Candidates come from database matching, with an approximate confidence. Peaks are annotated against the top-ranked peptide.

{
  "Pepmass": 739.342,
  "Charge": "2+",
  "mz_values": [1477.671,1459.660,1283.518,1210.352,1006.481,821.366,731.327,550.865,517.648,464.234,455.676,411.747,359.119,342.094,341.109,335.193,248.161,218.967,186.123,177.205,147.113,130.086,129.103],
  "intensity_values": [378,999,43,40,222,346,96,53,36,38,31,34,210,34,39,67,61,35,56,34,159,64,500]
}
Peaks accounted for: y1-H2O (129.103); y1-NH3 (130.086); y1 (147.113); y2 (248.161); y3 (335.193); b3-H2O (341.109); b3-NH3 (342.094); b3 (359.119); y4 (464.234); y8 (821.366); y10 (1006.481); p (1477.671)
Call: QDDLGKGGNEESTK (99%)
Formula: C58H96N18O27 | Backbone bonds with an ion: 7 of 13 | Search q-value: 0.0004 | Protein: Superoxide dismutase [Cu-Zn] (Sod1, P08228) | Protein's organism: Mus musculus | Neutral mass: 1476.669 Da

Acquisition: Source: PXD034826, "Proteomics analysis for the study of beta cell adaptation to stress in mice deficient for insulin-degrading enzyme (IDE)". The biological material was derived from Mus musculus. Sample conditions: strain: NOD; material: pancreatic islets. The digest was prepared with trypsin. Instrument: timsTOF. Processing: isotope clusters collapsed and converted to charge 1; other peaks left as measured.